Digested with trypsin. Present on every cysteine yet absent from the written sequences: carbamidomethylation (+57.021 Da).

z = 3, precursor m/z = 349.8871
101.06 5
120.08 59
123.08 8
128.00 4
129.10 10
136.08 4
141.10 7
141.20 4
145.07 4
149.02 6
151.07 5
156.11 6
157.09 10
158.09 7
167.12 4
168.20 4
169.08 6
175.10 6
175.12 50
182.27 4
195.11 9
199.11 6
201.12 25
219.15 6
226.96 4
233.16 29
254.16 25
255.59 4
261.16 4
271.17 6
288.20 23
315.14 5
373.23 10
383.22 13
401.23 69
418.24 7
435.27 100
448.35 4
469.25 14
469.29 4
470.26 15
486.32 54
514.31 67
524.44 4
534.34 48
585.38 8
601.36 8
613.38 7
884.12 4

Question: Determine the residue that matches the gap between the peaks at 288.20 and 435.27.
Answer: Between the peaks lies a gap of 147.07, matching phenylalanine (F), for which the residue mass is 147.07.

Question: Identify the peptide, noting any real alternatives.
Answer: RPFLVFIR (confident, 99%)

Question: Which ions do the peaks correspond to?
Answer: 175.12 (y1 +R), 288.20 (y2 +I), 435.27 (y3 +F), 534.34 (y4 +V), 254.16 (b2 +RP), 401.23 (b3 +F), 514.31 (b4 +L), 613.38 (b5 +V), 158.09 (y1-NH3), 271.17 (y2-NH3), 418.24 (y3-NH3), 383.22 (b3-H2O), 373.23 (a3), 486.32 (a4), 585.38 (a5), 233.16 (internal FL-CO), 261.16 (internal FL), 120.08 (Imm-F)

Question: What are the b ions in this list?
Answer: b2, b3, b4 and b5.

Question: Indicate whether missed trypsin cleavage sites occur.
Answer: Zero.

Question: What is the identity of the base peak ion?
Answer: That's y3 at m/z 435.27, in other words the last 3 residues (FIR), charge 1+.